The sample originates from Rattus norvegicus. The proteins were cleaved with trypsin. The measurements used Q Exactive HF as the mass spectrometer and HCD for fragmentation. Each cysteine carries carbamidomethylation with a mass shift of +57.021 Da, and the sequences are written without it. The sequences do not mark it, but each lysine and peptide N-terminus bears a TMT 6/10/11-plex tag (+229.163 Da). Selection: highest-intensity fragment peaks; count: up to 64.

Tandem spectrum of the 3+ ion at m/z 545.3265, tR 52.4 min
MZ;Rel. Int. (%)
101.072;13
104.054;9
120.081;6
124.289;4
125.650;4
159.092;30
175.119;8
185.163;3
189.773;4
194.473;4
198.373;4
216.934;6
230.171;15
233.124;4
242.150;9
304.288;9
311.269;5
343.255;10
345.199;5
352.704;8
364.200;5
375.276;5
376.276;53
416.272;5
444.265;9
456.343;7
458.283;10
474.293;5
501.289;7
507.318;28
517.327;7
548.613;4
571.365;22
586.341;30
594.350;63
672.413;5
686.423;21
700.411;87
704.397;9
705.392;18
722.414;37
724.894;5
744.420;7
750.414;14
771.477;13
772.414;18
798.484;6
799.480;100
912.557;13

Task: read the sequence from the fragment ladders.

Precursor m/z 545.3265 at 3+ works out to 1632.958 Da neutral mass.

y ladder from the C-terminus, baseline water + proton = 19.018:
y1 376.276: +357.258 = K(+229.16)
y2 507.318: +131.042 = M
y3 594.350: +87.032 = S
y4 722.414: +128.064 = Q
Going from the last y ion to the whole peptide (MH+): 911.55 = a gap, left open

Reading the b ions from the N-terminus, with a proton (1.007) as the start:
b1 343.255: +342.248 = L/I with the terminal +229.16
b2 456.343: +113.088 = L/I
b3 571.365: +115.022 = D
b4 700.411: +129.046 = E
b5 799.480: +99.069 = V
b6 912.557: +113.077 = L/I

The spectrum is assigned to LLDEVIQSMK, calculated mass 1632.953 Da. These steps cannot tell L from I.

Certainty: 0.99
Matched peaks: 101.072 is Imm-Q, 104.054 is Imm-M, 230.171 is cleaved tag, 242.150 is internal IQ, 343.255 is b1, 352.704 is y4-H2O++, 376.276 is y1, 456.343 is b2, 507.318 is y2, 571.365 is b3, 594.350 is y3, 672.413 is a4, 700.411 is b4, 704.397 is y4-H2O, 705.392 is y4-NH3, 722.414 is y4, 799.480 is b5, 912.557 is b6